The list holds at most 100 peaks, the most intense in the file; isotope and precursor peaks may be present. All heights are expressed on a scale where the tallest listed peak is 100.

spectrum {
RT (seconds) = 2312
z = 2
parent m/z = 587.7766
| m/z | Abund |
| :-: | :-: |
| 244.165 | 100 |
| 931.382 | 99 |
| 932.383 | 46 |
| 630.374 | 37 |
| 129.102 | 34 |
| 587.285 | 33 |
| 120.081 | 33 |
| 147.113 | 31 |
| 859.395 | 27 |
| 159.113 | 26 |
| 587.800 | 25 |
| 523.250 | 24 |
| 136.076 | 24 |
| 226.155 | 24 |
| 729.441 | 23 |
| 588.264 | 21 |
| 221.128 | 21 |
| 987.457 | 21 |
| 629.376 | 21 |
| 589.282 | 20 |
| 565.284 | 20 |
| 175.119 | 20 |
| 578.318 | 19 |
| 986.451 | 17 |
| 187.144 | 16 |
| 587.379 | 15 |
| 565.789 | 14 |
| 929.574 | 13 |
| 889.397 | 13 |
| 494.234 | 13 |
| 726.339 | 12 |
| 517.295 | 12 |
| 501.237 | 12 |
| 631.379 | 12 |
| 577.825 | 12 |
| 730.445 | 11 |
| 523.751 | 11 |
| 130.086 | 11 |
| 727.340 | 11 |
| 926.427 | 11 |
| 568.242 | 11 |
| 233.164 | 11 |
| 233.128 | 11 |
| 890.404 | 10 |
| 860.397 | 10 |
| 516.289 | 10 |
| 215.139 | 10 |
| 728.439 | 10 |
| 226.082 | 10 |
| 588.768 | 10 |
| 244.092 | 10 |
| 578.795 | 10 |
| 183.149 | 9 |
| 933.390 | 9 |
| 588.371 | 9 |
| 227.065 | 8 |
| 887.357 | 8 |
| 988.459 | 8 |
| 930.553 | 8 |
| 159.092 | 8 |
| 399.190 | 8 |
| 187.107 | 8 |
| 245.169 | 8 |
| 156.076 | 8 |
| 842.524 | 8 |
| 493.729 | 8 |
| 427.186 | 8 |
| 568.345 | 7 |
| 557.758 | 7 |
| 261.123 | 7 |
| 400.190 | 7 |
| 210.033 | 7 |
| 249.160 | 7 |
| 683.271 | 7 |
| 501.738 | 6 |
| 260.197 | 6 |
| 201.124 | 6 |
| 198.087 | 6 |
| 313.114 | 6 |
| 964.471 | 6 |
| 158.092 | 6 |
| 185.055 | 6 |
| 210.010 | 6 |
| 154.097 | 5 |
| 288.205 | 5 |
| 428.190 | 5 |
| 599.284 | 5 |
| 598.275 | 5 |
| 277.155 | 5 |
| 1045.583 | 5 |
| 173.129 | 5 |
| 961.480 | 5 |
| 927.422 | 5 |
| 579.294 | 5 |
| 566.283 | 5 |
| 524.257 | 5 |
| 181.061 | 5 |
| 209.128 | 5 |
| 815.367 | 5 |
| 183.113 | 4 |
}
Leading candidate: TFDSIVMDPK with a sodium ion in place of a proton (+21.982 Da); the site is not settled - 0.35
Ion assignments: 120.081 (imm(F)), 129.102 (y1-H2O), 130.086 (y1-NH3), 147.113 (y1), 221.128 (a2), 226.155 (y2-H2O), 244.165 (y2), 245.169 (y2 iso1), 926.427 (y8), 931.382 (b8), 932.383 (b8 iso1), 933.390 (b8 iso2)

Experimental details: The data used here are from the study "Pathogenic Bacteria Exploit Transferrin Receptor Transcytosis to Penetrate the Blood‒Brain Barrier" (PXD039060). In terms of species, the sample is from Homo sapiens. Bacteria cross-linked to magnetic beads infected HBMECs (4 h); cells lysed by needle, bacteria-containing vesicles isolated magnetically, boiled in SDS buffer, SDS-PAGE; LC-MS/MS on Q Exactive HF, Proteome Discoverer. Experimental condition: strain: HBMEC (human brain microvascular endothelial cells). Protease: trypsin. Instrument used: Q Exactive HF. Fragmentation used: HCD.